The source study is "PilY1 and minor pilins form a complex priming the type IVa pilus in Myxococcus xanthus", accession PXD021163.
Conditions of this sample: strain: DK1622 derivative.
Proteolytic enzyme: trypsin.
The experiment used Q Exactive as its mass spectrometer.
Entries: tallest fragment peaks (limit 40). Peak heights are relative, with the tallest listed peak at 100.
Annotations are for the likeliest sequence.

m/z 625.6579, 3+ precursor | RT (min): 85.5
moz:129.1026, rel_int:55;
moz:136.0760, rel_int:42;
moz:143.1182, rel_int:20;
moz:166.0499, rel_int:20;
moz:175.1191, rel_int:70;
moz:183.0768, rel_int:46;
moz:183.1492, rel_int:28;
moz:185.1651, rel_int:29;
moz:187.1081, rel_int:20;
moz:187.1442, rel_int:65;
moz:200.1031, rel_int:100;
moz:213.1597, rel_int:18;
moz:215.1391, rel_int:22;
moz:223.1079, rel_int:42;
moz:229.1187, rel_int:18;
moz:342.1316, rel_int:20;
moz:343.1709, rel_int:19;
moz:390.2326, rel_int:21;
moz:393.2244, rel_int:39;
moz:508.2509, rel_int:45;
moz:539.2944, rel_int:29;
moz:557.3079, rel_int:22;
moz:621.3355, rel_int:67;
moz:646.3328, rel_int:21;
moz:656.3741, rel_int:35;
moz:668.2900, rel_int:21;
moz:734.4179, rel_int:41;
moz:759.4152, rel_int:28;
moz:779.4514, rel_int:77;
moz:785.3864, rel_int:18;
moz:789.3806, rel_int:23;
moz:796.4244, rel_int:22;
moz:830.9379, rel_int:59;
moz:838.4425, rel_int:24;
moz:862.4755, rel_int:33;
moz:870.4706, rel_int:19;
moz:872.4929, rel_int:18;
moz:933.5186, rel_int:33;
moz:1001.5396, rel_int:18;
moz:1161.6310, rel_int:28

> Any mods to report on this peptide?
Modifications to report: none.

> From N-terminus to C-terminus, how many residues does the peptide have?
A total of 17 residues.

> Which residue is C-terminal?
Arginine, written R.

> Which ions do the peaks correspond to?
{"y1+": 175.12, "b2-NH3+": 183.08, "b2+": 200.10, "y3+": 393.22, "y4+": 508.25, "y5+": 621.34, "y6+": 734.42, "y15++": 838.44, "y7+": 862.48, "y8+": 933.52, "y10+": 1161.63}

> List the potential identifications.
{"AQAEGEKDLAQLLDFAR": "99%"}
Looks chimeric with: SYELLDWVAR/2 at m/z 626.32, with y5+ 646.33, y6+ 759.42, y7+ 872.49, y8+ 1001.54